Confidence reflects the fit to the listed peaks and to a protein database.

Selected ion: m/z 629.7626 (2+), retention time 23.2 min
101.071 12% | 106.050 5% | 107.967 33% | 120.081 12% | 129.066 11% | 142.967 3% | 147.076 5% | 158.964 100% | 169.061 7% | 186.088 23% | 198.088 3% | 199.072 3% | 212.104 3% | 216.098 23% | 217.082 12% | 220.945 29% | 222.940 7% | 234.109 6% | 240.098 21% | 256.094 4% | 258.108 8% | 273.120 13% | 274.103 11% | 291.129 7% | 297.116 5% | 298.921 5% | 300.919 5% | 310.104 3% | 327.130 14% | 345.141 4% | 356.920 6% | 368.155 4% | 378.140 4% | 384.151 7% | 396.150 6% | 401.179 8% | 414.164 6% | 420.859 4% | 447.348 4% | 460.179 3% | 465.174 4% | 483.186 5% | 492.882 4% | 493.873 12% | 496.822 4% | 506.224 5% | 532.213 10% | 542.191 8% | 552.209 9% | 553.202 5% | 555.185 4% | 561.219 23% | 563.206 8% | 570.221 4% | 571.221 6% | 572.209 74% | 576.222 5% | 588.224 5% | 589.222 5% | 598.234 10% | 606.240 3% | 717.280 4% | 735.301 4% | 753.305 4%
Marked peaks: y1 106.05, y2 234.11, y3 291.13, y5 506.22, b2 258.11, b3 345.14, b6 606.24, b7 753.31, y2-H2O 216.10, y2-NH3 217.08, y3-H2O 273.12, y3-NH3 274.10, y4-H2O 401.18, b2-H2O 240.10, b3-H2O 327.13, b4-H2O 414.16, b6-H2O 588.22, b7-H2O 735.30, imm Q 101.07, imm F 120.08
Proposed sequence: EQSSSSFSQGQS
Confidence: confident, 99%
Monoisotopic mass: 1257.5109 Da | Error: -0.2 ppm | Intensity explained: 27% | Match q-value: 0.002 | Precursor neutral mass: 1257.511 Da | Order not shown by the fragments: E1-Q2, S8-Q9

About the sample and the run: This sample is of Homo sapiens origin. The protein sample was treated with trypsin for digestion. Data were collected with HCD fragmentation on Q Exactive.